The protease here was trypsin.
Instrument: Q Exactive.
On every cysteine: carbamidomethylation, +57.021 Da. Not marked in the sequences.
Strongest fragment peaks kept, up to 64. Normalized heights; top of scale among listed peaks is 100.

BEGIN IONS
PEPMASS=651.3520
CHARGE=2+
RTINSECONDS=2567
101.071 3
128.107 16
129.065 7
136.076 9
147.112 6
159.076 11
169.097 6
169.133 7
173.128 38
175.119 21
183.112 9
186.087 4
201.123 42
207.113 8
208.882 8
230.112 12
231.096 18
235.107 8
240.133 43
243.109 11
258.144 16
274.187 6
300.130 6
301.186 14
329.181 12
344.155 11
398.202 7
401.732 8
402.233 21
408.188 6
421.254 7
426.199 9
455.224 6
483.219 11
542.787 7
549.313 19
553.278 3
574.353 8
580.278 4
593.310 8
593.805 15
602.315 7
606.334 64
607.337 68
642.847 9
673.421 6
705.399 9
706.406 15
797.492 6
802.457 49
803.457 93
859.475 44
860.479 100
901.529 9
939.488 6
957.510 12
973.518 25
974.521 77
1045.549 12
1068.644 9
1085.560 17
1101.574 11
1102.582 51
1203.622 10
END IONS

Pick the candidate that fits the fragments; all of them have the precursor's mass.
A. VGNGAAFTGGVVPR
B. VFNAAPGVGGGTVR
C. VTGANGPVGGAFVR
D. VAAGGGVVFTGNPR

VTGANGPVGGAFVR, option C.

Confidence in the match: 99%
Peaks accounted for:
m/z 173.13: a2
m/z 175.12: y1
m/z 183.11: b2-H2O
m/z 186.09: internal-GGA
m/z 201.12: b2
m/z 230.11: internal-TGA
m/z 240.13: b3-H2O
m/z 243.11: internal-GAN
m/z 258.14: b3
m/z 274.19: y2
m/z 300.13: internal-GANG
m/z 301.19: a4
m/z 329.18: b4
m/z 344.16: internal-TGAN
m/z 401.73: y8²⁺
m/z 421.25: y3
m/z 426.20: b5-NH3
m/z 483.22: b6-NH3
m/z 549.31: y5
m/z 606.33: y6
m/z 705.40: y7
m/z 802.46: y8
m/z 859.48: y9
m/z 973.52: y10
m/z 1101.57: y12